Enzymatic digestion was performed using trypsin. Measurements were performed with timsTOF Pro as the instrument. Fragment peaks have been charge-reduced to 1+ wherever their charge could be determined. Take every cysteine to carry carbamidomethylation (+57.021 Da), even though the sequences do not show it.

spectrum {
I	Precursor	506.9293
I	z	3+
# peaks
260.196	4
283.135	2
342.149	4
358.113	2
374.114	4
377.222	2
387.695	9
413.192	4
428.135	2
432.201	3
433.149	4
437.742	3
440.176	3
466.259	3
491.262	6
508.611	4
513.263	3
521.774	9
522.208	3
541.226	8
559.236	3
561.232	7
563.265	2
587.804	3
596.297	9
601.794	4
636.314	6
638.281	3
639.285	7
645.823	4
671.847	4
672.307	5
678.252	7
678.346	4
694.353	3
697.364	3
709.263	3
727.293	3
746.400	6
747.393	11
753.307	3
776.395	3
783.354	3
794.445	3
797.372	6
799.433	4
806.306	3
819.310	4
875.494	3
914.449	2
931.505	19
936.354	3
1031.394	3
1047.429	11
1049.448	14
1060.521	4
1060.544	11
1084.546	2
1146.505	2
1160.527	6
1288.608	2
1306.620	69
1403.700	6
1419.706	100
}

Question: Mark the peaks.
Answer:
ion	m/z
y2	260.196
y6	746.400
y7^2	437.742
y8	931.505
y8^2	466.259
y9	1060.544
y10^2	596.297
y11	1306.620
y12	1419.706
b10	1146.505
y9-H2O^2	521.774
y11-H2O	1288.608

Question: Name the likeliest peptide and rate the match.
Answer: VLDMEGKDEELIK - 0.99